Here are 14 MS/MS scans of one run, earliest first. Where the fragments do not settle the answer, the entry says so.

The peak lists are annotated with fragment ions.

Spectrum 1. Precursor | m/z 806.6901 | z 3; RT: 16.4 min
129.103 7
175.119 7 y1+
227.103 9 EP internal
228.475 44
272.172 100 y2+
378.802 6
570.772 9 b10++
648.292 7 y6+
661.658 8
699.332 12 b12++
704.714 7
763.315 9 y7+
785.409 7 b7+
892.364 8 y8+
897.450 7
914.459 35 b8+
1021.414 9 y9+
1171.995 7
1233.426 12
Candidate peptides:
  KAKEQEAEPEEQEEDSSSDPR, probable
Modifications: none
Monoisotopic mass: 2417.0466 Da
Mass error: +0.8 ppm
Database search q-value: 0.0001
Protein: Microfibrillar-associated protein 1 (MFAP1, P55081)
Protein positions: 65-85
Species: Homo sapiens
Neutral mass: 2417.048 Da

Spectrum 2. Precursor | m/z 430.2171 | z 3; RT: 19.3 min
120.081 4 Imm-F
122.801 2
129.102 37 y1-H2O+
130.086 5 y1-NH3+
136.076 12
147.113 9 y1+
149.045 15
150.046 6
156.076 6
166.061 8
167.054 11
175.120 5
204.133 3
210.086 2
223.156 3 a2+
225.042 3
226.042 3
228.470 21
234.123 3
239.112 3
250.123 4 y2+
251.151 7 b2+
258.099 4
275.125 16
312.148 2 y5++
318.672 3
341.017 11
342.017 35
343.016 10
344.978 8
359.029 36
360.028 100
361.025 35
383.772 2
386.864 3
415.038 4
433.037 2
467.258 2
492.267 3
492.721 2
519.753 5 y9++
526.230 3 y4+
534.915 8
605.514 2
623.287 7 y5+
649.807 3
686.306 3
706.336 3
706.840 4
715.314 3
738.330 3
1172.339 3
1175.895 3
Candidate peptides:
  IHTGEKPFECK, possible
  LHTGEKPFECK, possible
Mass alone cannot separate the I and L versions.
Neutral mass: 1287.629 Da

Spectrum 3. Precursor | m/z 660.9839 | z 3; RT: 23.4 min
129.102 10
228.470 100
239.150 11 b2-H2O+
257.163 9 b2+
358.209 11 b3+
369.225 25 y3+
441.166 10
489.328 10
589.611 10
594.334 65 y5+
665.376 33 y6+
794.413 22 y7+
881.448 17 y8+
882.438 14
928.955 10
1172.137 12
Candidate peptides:
  QKTPGNGDGGSTSEAPQPPR, probable
Modifications: none
Monoisotopic mass: 1979.9297 Da
Mass error: +0.1 ppm
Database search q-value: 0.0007
Protein: Mortality factor 4-like protein 2 (MORF4L2, Q15014)
Protein positions: 80-99
Species: Homo sapiens
Neutral mass: 1979.930 Da

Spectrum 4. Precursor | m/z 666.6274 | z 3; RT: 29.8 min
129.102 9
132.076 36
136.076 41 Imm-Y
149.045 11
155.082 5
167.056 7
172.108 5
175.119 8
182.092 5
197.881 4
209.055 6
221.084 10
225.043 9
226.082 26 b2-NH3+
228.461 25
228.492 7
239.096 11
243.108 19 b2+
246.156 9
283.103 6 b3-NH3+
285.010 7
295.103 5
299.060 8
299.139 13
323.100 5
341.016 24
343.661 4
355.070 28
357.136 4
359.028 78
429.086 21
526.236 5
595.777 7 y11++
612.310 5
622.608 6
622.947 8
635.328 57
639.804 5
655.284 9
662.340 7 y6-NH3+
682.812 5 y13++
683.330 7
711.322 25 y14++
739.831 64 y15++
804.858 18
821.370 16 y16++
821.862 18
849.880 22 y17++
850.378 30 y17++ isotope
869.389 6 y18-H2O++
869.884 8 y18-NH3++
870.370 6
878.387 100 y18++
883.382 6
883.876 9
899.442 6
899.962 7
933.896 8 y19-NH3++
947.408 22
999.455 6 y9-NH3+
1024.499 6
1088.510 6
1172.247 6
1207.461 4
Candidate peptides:
  NQGGYGGSSSSSSYGSGRRF, probable
Modifications: none
Monoisotopic mass: 1996.8623 Da
Mass error: -1.0 ppm
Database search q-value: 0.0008
Neutral mass: 1996.860 Da

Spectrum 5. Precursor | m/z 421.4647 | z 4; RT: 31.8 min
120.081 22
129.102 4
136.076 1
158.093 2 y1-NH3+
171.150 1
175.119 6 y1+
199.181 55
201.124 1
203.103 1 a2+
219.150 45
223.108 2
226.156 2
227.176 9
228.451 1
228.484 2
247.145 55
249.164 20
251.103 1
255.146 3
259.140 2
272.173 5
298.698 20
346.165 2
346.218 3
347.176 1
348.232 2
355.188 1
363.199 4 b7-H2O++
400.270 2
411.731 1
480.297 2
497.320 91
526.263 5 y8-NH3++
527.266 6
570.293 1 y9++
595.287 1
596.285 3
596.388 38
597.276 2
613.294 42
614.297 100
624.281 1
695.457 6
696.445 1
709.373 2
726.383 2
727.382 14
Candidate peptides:
  TEAELAKEEQEHLR, possible
Neutral mass: 1681.830 Da
Looks chimeric with: FVVPKPR (2+, m/z 421.77): b2+ 247.145, y2+ 272.173, y3+ 400.270, y4+ 497.320, y5+ 596.388, y6+ 695.457

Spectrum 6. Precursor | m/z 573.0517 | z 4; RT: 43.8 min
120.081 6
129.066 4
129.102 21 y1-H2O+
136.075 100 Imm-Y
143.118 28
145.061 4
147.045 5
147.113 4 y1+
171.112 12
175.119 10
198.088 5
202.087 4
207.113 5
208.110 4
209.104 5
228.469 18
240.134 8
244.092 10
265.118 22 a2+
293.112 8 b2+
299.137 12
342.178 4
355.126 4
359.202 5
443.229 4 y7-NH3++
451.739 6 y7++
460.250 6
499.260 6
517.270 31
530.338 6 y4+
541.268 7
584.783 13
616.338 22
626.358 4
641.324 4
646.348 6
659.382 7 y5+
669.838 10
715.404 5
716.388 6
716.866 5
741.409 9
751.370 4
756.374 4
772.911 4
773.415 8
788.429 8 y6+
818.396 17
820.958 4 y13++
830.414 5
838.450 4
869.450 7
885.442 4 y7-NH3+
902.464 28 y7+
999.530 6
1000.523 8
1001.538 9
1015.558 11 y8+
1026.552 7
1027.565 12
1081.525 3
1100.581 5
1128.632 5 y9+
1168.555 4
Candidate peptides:
  YEDQLKQQQLLNEENLRK, confident
Modifications: none
Monoisotopic mass: 2288.1761 Da
Mass error: +0.7 ppm
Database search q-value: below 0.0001
Neutral mass: 2288.178 Da
Looks chimeric with: AVLM(ox)EKPDVVVGTPSR (3+, m/z 571.98): b2+ 171.112, y1+ 175.119, y3+ 359.202, y4+ 460.250, y5+ 517.270, y6+ 616.338, y10+ 1026.552

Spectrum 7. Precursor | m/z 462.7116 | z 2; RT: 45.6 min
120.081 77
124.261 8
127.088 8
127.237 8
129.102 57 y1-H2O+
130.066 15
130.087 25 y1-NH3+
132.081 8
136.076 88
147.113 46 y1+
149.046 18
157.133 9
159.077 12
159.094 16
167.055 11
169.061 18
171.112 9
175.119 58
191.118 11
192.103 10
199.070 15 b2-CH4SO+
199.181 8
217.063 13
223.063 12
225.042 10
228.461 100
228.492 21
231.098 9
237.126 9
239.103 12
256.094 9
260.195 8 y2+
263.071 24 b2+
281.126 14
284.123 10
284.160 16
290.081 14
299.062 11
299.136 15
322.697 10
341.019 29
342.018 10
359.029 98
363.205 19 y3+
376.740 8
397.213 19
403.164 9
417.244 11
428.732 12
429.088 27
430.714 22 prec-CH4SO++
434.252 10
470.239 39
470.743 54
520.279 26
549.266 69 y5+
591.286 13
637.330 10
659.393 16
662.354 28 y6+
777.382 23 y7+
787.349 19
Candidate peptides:
  M(ox)DLGECLK, confident
Modifications: oxidation on M1
Monoisotopic mass: 923.4092 Da
Mass error: -0.6 ppm
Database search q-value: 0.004
Protein: Putative RNA-binding protein Luc7-like 2 (LUC7L2, Q9Y383)
Protein positions: 54-61
Species: Homo sapiens
Neutral mass: 923.409 Da

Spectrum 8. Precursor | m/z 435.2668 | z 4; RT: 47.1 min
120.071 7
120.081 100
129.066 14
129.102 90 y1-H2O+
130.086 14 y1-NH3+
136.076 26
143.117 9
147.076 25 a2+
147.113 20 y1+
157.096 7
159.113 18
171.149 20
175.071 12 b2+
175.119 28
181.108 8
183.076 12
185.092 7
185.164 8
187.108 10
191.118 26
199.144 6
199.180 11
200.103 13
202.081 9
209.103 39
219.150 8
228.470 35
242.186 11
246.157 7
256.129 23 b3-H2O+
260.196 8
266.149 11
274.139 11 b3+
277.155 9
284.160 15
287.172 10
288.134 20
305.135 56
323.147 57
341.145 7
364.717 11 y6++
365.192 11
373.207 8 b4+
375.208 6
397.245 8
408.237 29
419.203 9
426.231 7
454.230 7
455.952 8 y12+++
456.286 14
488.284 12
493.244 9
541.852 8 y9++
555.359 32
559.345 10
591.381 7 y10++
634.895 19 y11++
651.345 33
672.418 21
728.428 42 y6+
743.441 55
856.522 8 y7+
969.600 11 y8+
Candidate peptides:
  SSVVPSVILKPENIKK, confident
Modifications: none
Monoisotopic mass: 1737.0400 Da
Mass error: -1.1 ppm
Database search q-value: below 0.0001
Protein: Origin recognition complex subunit 1 (ORC1, Q13415)
Protein positions: 345-360
Species: Homo sapiens
Neutral mass: 1737.038 Da

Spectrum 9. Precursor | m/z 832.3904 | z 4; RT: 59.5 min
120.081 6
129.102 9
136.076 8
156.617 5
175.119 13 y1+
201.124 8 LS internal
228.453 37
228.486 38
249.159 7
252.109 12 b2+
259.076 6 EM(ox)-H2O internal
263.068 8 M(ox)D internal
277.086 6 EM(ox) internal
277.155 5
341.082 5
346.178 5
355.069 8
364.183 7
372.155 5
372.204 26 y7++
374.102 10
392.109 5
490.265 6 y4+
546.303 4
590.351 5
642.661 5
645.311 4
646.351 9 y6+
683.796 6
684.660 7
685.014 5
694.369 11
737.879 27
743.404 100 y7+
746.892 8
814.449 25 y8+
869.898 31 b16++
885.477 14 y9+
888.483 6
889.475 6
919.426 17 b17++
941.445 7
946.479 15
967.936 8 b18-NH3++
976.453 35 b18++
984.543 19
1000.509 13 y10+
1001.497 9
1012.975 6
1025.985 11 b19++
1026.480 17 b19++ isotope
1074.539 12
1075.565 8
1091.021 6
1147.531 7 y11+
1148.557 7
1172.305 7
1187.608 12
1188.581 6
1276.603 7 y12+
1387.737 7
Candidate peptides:
  NHEEEMLALRGQTGGDVNVEM(ox)DAAPGVDLSR, probable
Modifications: oxidation on M21
Monoisotopic mass: 3325.5303 Da
Mass error: +0.7 ppm
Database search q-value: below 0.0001
Protein: Keratin, type I cytoskeletal 16 (KRT16, P08779)
Protein positions: 254-284
Species: Homo sapiens
Neutral mass: 3325.532 Da

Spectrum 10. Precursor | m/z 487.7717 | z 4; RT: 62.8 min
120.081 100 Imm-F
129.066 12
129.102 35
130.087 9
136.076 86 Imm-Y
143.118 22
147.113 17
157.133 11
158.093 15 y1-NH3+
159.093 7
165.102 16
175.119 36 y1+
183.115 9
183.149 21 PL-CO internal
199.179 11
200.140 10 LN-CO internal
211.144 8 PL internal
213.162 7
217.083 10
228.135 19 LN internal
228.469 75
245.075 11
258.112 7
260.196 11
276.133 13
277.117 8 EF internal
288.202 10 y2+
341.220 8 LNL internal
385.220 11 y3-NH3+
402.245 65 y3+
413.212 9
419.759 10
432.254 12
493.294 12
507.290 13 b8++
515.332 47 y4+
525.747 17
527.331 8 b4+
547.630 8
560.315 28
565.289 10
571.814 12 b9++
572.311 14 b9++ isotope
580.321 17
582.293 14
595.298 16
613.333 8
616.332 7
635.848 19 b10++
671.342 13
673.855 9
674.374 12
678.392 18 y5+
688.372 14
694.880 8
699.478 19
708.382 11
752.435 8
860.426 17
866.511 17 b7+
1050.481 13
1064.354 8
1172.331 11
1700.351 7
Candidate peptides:
  IRKEPLEFEQYLNLR, confident
Modifications: none
Monoisotopic mass: 1947.0578 Da
Mass error: -0.1 ppm
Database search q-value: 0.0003
Protein: DnaJ homolog subfamily C member 13 (DNAJC13, O75165)
Protein positions: 208-222
Species: Homo sapiens
Neutral mass: 1947.058 Da

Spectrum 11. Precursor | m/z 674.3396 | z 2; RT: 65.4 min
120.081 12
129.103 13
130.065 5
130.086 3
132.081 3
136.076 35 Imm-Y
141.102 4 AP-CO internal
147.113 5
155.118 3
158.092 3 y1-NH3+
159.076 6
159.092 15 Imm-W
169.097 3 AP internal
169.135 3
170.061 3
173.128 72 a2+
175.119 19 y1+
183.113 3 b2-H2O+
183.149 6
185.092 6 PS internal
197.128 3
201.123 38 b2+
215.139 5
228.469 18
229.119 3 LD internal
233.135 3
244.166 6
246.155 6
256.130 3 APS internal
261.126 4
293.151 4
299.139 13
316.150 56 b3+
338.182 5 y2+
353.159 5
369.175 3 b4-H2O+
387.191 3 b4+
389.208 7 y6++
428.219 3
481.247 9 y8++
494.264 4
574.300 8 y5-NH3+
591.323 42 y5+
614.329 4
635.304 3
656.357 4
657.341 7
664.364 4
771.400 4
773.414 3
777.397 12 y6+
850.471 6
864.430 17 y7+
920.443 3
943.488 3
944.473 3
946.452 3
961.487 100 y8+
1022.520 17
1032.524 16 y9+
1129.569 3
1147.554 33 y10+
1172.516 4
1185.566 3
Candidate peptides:
  SLDAPSWPGVYR, confident
Modifications: none
Monoisotopic mass: 1346.6619 Da
Mass error: +2.0 ppm
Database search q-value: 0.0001
Protein: Nucleoporin NUP188 (NUP188, Q5SRE5)
Protein positions: 1387-1398
Species: Homo sapiens
Neutral mass: 1346.665 Da

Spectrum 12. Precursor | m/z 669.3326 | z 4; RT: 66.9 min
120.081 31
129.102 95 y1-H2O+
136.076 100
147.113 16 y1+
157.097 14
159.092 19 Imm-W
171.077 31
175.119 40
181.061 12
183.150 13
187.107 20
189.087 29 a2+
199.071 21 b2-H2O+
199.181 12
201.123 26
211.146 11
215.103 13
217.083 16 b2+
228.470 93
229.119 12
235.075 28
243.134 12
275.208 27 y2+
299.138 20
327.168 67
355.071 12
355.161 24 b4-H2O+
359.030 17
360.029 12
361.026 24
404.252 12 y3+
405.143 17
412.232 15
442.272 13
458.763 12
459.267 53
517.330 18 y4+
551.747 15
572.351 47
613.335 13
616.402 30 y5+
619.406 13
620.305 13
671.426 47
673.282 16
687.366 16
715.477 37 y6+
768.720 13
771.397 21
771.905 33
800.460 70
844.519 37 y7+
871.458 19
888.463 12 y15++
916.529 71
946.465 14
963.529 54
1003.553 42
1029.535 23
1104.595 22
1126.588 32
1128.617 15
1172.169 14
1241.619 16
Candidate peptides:
  ESGVAGDPWKEETDTDLEVVLEKK, probable
Modifications: none
Monoisotopic mass: 2673.3021 Da
Mass error: -0.3 ppm
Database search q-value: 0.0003
Protein: Lysine-rich nucleolar protein 1 (KNOP1, Q1ED39)
Protein positions: 296-319
Species: Homo sapiens
Neutral mass: 2673.301 Da

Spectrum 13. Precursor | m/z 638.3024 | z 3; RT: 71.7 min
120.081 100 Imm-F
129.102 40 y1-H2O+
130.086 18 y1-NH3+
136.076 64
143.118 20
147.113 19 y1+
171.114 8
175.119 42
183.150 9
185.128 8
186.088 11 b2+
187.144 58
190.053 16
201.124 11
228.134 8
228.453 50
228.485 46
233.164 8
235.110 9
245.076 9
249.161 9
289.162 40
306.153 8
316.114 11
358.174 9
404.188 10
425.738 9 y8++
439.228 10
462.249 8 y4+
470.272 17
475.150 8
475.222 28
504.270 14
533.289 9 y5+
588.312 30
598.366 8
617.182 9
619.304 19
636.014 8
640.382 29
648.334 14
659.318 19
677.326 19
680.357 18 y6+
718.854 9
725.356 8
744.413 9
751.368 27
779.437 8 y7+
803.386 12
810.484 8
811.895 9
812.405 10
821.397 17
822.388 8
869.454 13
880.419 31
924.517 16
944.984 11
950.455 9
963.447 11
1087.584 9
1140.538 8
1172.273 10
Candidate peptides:
  ANCIDSTASAEAVFASEVK, probable
Modifications: none
Monoisotopic mass: 1911.8884 Da
Mass error: -1.6 ppm
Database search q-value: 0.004
Protein: rRNA 2'-O-methyltransferase fibrillarin (FBL, P22087)
Protein positions: 266-284
Species: Homo sapiens
Neutral mass: 1911.885 Da

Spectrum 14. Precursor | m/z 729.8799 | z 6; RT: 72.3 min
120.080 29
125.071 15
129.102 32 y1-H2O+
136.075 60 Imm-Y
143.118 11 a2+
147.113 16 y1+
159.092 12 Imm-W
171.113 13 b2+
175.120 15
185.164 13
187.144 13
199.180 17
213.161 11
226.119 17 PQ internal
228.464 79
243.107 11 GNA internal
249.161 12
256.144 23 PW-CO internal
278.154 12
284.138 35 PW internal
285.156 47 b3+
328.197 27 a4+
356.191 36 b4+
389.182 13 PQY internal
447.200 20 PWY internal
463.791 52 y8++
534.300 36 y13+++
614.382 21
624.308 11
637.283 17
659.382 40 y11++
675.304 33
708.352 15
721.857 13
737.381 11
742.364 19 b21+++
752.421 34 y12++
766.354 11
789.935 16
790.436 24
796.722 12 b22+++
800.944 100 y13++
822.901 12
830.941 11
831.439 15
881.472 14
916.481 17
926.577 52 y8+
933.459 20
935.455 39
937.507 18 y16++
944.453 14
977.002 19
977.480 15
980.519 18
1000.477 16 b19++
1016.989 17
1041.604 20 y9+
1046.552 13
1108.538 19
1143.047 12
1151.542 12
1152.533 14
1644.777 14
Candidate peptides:
  LGNAPAEVDEEGKDINPHIPQYISSVPWYIDPSKRPTLK, probable
Modifications: none
Monoisotopic mass: 4373.2332 Da
Mass error: +0.6 ppm
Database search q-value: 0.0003
Protein: Pre-mRNA-splicing factor SLU7 (SLU7, O95391)
Protein positions: 45-83
Species: Homo sapiens
Neutral mass: 4373.236 Da

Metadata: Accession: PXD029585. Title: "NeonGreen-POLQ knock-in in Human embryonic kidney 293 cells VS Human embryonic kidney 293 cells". Biological source: Homo sapiens. Sample details: strain: HEK-293T; material: nuclear extract; extract: mNeonGreen-Trap immunoprecipitation. Proteolysis was carried out with trypsin. The instrument was Orbitrap Exploris 480, and the fragmentation method was HCD.